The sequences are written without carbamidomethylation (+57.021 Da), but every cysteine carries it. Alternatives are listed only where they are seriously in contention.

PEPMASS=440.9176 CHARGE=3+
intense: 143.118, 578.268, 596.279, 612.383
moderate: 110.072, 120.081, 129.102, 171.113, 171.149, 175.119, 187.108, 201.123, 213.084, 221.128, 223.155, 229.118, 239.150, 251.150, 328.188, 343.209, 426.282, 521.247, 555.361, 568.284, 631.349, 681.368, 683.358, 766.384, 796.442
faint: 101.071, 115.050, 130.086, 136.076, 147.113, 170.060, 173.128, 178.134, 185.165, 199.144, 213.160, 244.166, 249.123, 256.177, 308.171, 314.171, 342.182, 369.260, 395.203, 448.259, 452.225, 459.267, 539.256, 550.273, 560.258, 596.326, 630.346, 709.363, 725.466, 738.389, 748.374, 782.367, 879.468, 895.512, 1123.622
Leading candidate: HLGSGSGLGLVRPA
P(correct): 99%
Modifications: none | Monoisotopic mass: 1319.7310 Da | Precursor error: -0.0 ppm | Share of listed intensity explained: 69% | Measured neutral mass: 1319.731 Da | Cleavage: one end was not made by the enzyme
Peak annotations:
ion	m/z
y2	187.108
y3	343.209
y5	555.361
y6	612.383
y7	725.466
b2	251.150
b3	308.171
b4	395.203
b5	452.225
b6	539.256
b7	596.279
b8	709.363
b9	766.384
b10	879.468
b6-H2O	521.247
b7-H2O	578.268
b9-H2O	748.374
a2	223.155
a7	568.284
a8	681.368
a9	738.389
int. LG-CO	143.118
int. LG	171.113
int. LV-CO	185.165
int. LV	213.160
int. VR	256.177
int. LVR	369.260
int. GLVR	426.282
imm(H)	110.072

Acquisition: Source species: Nicotiana benthamiana. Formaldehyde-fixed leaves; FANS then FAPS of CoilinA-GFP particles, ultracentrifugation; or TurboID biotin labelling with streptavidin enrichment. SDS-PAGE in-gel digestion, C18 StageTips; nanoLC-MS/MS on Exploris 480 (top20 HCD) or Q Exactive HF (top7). Experimental condition: material: leaf; extract: streptavidin-enriched biotinylated proteins; treatment: biotin labelling; method: Q Exactive HF, top7; pooled peak list. The digestion used trypsin. Note that fragments of known charge are reported as if singly charged.